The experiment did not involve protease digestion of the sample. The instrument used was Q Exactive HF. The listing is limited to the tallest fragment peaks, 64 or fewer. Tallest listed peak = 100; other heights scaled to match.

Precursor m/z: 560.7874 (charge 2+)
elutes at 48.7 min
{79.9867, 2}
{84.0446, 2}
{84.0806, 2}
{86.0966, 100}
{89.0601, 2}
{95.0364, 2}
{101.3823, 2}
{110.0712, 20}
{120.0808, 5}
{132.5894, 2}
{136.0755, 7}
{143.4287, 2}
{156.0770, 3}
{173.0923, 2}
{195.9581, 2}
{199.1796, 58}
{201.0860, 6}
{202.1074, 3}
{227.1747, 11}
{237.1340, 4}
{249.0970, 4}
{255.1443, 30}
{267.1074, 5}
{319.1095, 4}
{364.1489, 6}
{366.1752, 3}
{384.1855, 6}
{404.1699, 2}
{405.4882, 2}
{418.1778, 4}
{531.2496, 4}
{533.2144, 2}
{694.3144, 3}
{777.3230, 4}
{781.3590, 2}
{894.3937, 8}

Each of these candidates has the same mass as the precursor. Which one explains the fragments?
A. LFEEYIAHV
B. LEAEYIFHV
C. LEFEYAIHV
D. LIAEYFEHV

Option D.

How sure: firm
Peak annotations: 255.1443 y2 | 384.1855 y3 | 531.2496 y4 | 694.3144 y5 | 894.3937 y7 | 227.1747 b2 | 237.1340 y2-H2O | 366.1752 y3-H2O | 199.1796 a2 | 173.0923 int AE-CO | 201.0860 int AE | 249.0970 int EH-H2O | 267.1074 int EH | 364.1489 int AEY | 84.0446 imm E-H2O | 86.0966 imm L/I | 110.0712 imm H | 120.0808 imm F | 136.0755 imm Y